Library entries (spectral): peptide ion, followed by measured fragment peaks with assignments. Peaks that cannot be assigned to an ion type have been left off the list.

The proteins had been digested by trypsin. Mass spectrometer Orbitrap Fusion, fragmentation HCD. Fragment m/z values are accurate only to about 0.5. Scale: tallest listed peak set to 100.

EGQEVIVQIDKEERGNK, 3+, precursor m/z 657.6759
129.1 18 y1-H2O
159.0 5 a2
169.0 11 b2-H2O
243.1 9 y2-H2O
297.1 44 b3-H2O
301.2 9 y3-NH3
315.1 8 b3
318.2 24 y3
426.1 34 b4-H2O
488.4 9 y8(2+)
525.2 10 b5-H2O
544.7 11 y9(2+)
639.3 24 b6-NH3
706.0 14 y12-H2O(2+)
715.0 100 y12(2+)
755.6 9 y13-H2O(2+) or b7
764.5 56 y13(2+)
820.2 11 y14-H2O(2+)
829.0 57 y14(2+)
860.5 7 y7
893.1 7 y15(2+)
921.6 9 y16(2+)
975.4 13 y8
976.4 9 y8 isotope
1088.6 12 y9
1089.6 5 y9 isotope
1199.6 2 y10-NH3
1216.6 9 y10
1217.6 5 y10 isotope
1315.7 4 y11
1316.9 3 y11 isotope
Confidence: firm

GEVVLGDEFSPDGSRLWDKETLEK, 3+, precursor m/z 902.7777
129.1 42 y1-H2O
187.0 34 b2
286.1 69 b3
385.2 31 b4
389.2 11 y3
729.4 13 y6-H2O
731.4 23 y12(2+)
747.4 19 y6
837.5 24 y14(2+)
1019.2 19 y17(2+)
1076.5 28 y18(2+)
1104.9 84 y19(2+)
1150.5 28 b21-H2O(2+)
1161.7 100 y9 or y20(2+)
1210.9 22 y21(2+)
1260.8 14 y22(2+)
Confidence: firm

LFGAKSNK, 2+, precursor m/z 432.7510
120.2 31 imm. F
129.1 5 y1-H2O
233.2 46 a2
274.2 3 y5(2+)
318.2 2 b3
547.3 10 y5
548.3 2 y5 isotope
604.3 100 y6
605.3 20 y6 isotope
733.4 2 y7-H2O
751.4 38 y7
752.3 10 y7 isotope
Confidence: good

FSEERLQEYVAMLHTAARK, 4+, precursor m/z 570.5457
120.2 37 imm. F
129.1 14 y1-H2O
136.2 33 imm. Y
147.2 12 y1
207.1 27 a2
217.1 9 b2-H2O
235.2 16 b2
342.3 14 y6(2+)
445.3 11 y4
499.9 14 y9(2+)
546.3 22 y5
639.5 27 y16(3+)
682.5 52 y17(3+)
711.6 100 y18(3+)
799.3 19 b13(2+)
927.5 6 y8
998.5 8 y9
1019.4 5 b8
1164.5 3 b9-H2O
Confidence: firm